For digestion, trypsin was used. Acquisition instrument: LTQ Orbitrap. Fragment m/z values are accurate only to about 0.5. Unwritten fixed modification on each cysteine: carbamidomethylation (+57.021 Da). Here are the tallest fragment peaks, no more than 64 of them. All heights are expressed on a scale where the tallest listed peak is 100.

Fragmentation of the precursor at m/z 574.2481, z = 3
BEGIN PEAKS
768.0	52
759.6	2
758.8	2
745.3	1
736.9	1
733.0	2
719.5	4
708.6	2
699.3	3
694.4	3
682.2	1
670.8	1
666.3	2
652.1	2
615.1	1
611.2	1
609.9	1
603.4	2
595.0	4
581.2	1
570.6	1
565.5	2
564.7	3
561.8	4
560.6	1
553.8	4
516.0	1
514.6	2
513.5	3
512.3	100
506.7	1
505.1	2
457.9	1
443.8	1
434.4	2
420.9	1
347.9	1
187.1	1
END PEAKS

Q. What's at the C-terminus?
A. K (lysine).

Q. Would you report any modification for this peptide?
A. Yes, the following: oxidation on M11.

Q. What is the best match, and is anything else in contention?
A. DAPGCHEFLLM[Oxidation]DDGK
Match probability: 99%

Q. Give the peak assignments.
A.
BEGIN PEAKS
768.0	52 y13++
759.6	2 ?
758.8	2 ?
745.3	1 ?
736.9	1 ?
733.0	2 ?
719.5	4 y12++
708.6	2 ?
699.3	3 ?
694.4	3 y6+
682.2	1 ?
670.8	1 ?
666.3	2 ?
652.1	2 ?
615.1	1 ?
611.2	1 ?
609.9	1 ?
603.4	2 ?
595.0	4 ?
581.2	1 ?
570.6	1 ?
565.5	2 ?
564.7	3 ?
561.8	4 b10-H2O++
560.6	1 ?
553.8	4 ?
516.0	1 ?
514.6	2 ?
513.5	3 ?
512.3	100 y13+++
506.7	1 ?
505.1	2 ?
457.9	1 ?
443.8	1 ?
434.4	2 ?
420.9	1 ?
347.9	1 ?
187.1	1 ?
END PEAKS

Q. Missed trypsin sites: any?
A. None present.